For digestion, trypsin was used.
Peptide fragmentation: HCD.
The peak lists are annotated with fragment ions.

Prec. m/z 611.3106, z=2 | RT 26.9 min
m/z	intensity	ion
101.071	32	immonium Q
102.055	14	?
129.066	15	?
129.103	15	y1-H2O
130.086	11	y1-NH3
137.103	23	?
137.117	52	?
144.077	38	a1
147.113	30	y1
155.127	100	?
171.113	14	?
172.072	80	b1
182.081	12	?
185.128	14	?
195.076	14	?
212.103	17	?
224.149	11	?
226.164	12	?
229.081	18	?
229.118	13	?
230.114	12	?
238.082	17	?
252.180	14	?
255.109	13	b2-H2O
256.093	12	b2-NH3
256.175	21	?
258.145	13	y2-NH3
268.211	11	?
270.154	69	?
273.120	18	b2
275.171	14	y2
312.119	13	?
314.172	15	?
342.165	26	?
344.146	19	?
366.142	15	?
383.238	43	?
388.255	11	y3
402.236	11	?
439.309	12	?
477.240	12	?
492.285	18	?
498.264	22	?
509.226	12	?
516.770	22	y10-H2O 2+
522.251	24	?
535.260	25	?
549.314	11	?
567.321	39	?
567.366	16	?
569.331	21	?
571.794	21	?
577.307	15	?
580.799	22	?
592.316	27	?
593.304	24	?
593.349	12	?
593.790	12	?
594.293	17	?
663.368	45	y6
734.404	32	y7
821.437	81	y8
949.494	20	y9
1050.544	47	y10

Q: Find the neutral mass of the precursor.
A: 1220.607 Da = 2 × (m/z − 1.00728).

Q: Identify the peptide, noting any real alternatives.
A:
1) [Carbamyl]-QTQSASSTLQK | high, 99%